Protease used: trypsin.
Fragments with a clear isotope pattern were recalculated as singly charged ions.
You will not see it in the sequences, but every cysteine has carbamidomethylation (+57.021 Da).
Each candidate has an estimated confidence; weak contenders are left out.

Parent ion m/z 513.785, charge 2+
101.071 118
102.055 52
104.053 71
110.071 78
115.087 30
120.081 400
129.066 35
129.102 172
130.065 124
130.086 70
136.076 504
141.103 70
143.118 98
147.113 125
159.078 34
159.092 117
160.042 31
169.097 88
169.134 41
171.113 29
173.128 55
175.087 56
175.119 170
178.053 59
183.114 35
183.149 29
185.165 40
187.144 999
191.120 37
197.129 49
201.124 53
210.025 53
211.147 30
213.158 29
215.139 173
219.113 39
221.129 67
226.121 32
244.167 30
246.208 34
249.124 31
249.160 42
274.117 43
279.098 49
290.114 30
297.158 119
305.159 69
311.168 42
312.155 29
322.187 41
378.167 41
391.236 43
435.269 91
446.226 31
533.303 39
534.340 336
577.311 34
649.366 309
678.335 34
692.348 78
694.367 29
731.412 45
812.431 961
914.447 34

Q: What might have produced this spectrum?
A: TLYDVLFR [99%]

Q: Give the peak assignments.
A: 187.144 [a2]; 812.431 [y6]; 136.076 [Imm-Y]; 120.081 [Imm-F]; 534.340 [y4]; 649.366 [y5]; 215.139 [b2]; 175.119 [y1]; 435.269 [y3]; 305.159 [y2-NH3]; 279.098 [int(YD)]; 197.129 [b2-H2O]; 378.167 [int(YDV)]; 322.187 [y2]; 185.165 [int(VL-CO)]; 213.158 [int(VL)]

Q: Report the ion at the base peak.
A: The peak at m/z 187.144 is assigned to a2, which represents the first 2 residues (TL), charge 1+, minus CO.

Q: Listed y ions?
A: y1, y2, y3, y4, y5 and y6.